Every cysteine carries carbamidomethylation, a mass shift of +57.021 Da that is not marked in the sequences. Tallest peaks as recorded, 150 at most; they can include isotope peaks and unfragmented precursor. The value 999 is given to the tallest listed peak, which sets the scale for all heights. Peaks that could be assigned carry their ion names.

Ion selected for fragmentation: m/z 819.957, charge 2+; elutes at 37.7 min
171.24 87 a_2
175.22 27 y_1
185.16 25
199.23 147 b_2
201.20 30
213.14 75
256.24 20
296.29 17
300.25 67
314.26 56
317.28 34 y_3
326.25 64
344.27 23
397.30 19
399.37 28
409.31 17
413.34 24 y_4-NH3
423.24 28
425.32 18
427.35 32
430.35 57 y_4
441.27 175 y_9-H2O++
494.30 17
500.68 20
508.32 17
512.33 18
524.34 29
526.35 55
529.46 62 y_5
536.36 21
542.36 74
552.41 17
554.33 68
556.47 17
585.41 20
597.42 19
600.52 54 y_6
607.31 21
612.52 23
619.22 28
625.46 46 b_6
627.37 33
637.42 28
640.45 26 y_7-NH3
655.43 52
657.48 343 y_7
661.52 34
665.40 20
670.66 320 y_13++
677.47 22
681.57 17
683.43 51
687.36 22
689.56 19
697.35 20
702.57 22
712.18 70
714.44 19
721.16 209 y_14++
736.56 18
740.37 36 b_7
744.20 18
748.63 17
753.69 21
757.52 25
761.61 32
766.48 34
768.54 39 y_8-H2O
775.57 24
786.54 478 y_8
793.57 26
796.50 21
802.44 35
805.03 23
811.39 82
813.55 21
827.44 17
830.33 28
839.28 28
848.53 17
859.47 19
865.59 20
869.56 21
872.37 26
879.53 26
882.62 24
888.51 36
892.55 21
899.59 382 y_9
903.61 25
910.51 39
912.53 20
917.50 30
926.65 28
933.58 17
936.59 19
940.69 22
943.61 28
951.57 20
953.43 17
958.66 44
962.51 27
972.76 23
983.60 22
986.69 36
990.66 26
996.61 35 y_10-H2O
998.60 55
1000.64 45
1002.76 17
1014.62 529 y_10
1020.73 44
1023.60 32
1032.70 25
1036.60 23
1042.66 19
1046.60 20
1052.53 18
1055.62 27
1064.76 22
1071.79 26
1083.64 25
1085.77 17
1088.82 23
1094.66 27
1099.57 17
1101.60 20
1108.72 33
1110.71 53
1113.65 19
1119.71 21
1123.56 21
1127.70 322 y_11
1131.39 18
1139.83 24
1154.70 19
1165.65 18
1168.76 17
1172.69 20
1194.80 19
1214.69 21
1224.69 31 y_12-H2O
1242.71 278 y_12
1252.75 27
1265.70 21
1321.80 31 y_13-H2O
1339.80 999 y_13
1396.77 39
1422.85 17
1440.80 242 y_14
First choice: VVTPDLDIEGAVLAAR (0.99)
Modifications: none | Cleavages seen: 13 of 15

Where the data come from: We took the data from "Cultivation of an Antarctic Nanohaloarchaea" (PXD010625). The sample: run type: fraction series; organism: Candidatus Nanohaloarchaeum antarcticus with Halorubrum lacusprofundi (enrichment co-culture); material: cells (whole cell protein extract); extract: SDS-PAGE gel slice, in-gel trypsin digest; fraction: gel slice below 52 kDa. Enzyme used for proteolysis: trypsin. The spectra were recorded on Orbitrap Fusion Lumos. The fragment scans are low resolution (about ±0.5 m/z).